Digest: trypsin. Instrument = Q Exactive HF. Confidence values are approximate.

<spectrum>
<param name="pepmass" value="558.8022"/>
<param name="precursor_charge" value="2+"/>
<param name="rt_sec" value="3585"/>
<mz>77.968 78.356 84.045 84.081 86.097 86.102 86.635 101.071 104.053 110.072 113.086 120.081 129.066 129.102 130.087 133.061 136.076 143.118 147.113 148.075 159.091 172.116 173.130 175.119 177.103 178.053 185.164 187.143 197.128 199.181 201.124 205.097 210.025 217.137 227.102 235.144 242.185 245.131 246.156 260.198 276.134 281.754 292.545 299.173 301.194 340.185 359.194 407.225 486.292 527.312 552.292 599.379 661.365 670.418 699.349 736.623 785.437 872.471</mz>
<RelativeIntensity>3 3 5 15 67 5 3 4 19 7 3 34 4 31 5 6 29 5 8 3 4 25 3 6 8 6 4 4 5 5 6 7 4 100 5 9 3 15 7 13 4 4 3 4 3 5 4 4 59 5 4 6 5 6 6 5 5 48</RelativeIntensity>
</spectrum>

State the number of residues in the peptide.
10 residues.

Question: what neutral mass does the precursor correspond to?
Multiplying (m/z − 1.00728) by 2 gives a neutral mass of 1115.590 Da.

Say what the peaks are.
y1 (147.113) | y2 (260.198) | y4 (486.292) | y5 (599.379) | y6 (670.418) | y7 (785.437) | y8 (872.471) | b2 (245.131) | y1-H2O (129.102) | y1-NH3 (130.087) | y2-H2O (242.185) | a2 (217.137) | internal IS-CO (173.130) | internal IS (201.124) | internal PE (227.102) | internal IPE (340.185) | imm. E-H2O (84.045) | imm. K-NH3 (84.081) | imm. L/I (86.097) | imm. M (104.053)

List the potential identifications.
MISDAIPELK
Match confidence: very strong
Other possibilities: -

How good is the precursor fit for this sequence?
Calculated m/z: 558.8021; error: +0.2 ppm.

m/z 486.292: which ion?
Peak m/z 486.292 -> y4: the last 4 residues (PELK), charge 1+.

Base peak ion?
m/z 217.137 is due to a2, that is, the first 2 residues (MI), charge 1+, minus CO.